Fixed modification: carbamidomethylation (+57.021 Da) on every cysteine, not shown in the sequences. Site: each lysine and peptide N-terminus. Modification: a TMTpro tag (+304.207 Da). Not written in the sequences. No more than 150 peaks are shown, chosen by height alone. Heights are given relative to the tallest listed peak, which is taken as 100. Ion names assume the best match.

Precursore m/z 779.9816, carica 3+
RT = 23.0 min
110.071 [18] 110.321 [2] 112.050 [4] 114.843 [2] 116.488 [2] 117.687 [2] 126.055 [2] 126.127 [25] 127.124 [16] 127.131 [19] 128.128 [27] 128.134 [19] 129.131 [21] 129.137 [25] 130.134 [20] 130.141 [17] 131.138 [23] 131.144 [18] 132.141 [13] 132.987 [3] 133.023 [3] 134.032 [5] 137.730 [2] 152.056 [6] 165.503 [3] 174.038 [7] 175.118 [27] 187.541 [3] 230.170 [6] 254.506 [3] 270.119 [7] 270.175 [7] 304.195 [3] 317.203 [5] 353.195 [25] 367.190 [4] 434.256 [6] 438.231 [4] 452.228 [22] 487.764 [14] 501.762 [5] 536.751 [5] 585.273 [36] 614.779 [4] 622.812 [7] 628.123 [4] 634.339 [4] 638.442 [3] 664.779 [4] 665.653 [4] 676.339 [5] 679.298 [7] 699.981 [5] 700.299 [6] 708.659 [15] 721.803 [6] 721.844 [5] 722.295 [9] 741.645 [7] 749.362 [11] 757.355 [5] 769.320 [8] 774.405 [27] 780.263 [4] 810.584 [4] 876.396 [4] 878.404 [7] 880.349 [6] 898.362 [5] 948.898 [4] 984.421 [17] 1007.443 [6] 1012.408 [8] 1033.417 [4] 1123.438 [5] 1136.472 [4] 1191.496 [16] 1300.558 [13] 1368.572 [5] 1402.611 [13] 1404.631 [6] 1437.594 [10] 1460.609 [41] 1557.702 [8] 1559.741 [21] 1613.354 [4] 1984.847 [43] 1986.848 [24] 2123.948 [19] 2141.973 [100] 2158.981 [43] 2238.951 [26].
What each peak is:
175.118  y1
585.273  y5
700.299  y6
353.195  b3++
614.779  b7++
769.320  y7-H3PO4
898.362  y8-H3PO4
1012.408  y9-H3PO4
1368.572  y12-H3PO4
774.405  b4-H3PO4
452.228  b5-H3PO4++
501.762  b6-H3PO4++
622.812  b8-H3PO4++
1033.417  b15-H3PO4++
110.071  H immonium
126.127  reporter
127.124  reporter
127.131  reporter
128.128  reporter
128.134  reporter
129.131  reporter
129.137  reporter
130.134  reporter
130.141  reporter
131.138  reporter
131.144  reporter
132.141  reporter
Best candidate: REDS(ph)EVQNES(ph)DGHTDR, 0.99
Mods: phosphorylation on S4 and phosphorylation on S10; Formula: C79[13C]7H139N27[15N]2O43P2; Share of listed intensity explained: 41%; Cleavages seen: 5 of 15; Source protein: Protein IWS1 homolog (Iws1, Q8C1D8); Protein positions: 286-301; Order not shown by the fragments: R1-D3, S4-Q7, N8-S10, G12-D15

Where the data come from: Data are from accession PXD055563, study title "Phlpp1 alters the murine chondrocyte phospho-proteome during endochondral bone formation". The sample was sourced from Mus musculus. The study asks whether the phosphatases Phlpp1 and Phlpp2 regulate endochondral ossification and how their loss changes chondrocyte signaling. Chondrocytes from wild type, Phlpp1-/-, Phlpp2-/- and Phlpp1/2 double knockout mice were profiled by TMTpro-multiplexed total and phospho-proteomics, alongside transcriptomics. Recorded for this sample: material: chondrocytes; extract: phosphopeptide enriched (Fe-NTA); fraction: 12. Digestion enzyme: trypsin. The instrument used was Orbitrap Fusion Lumos.